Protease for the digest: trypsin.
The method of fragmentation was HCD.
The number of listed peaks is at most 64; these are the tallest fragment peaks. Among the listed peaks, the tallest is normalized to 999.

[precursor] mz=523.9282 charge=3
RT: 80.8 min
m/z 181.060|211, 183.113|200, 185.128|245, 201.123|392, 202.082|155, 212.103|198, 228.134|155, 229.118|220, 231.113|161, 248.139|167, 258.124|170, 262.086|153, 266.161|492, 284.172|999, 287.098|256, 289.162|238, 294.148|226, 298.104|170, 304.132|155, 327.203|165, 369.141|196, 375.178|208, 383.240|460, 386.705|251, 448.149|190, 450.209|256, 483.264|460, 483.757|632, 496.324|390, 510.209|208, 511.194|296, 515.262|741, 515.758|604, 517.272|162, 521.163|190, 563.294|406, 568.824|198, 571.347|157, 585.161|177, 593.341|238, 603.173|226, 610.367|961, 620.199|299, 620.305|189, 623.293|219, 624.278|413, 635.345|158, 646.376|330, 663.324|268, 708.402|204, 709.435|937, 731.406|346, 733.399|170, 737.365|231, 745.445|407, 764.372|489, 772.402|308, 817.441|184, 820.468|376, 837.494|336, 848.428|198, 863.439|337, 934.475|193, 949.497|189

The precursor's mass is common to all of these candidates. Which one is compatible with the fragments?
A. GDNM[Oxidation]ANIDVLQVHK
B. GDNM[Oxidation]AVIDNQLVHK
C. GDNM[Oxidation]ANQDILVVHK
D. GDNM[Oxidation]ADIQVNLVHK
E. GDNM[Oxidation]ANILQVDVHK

GDNM[Oxidation]ADIQVNLVHK, option D.

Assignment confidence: 99%
Annotated peaks:
ion	m/z
y2+ +HK	284.172
y3+ +V	383.240
y4+ +L	496.324
y5+ +N	610.367
y6+ +V	709.435
y7+ +Q	837.494
y10++ +ADI	568.824
b3+ +GDN	287.098
b6+ +M[Oxidation]AD	620.199
y2-H2O+	266.161
y5-NH3+	593.341
y7-NH3+	820.468
b6-NH3+	603.173
int VNL	327.203
int DNM[Oxidation]A	448.149